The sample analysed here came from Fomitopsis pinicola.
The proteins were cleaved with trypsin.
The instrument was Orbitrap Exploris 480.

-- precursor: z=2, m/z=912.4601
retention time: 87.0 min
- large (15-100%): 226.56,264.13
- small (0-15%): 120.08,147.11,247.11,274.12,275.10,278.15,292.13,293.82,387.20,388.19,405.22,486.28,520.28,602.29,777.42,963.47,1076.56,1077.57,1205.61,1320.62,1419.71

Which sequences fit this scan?
#1 QYLVDELGEGTVELMK | almost certain, 99%

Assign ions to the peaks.
147.11	y1 +K
278.15	y2 +M
520.28	y4 +EL
777.42	y7 +GTV
963.47	y9 +GE
1076.56	y10 +L
1205.61	y11 +E
1320.62	y12 +D
1419.71	y13 +V
292.13	b2 +QY
405.22	b3 +L
274.12	b2-H2O
275.10	b2-NH3
387.20	b3-H2O
388.19	b3-NH3
486.28	b4-H2O
602.29	b5-NH3
264.13	a2

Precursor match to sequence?
Compared with the calculated m/z (912.4584), the error amounts to +1.9 ppm.

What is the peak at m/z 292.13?
mz=292.13; ion=b2; description=the first 2 residues (QY), charge 1+